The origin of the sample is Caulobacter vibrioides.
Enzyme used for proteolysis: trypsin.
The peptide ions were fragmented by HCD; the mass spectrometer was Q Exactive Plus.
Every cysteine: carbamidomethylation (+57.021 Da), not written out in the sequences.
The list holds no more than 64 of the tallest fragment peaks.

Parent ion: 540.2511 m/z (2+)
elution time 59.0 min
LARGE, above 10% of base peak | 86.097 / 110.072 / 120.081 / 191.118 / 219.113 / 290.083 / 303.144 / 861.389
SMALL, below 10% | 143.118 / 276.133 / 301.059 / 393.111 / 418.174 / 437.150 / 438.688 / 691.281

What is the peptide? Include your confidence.
AFGLSWDHF
How sure: near certain, 99%

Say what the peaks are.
{"Imm-L/I": 86.097, "Imm-H": 110.072, "Imm-F": 120.081, "a2": 191.118, "b2": 219.113, "b3": 276.133, "y2": 303.144, "y3": 418.174, "y5": 691.281, "y7": 861.389}

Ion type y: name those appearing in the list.
y2, y3, y5 and y7.

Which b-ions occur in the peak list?
b2 and b3.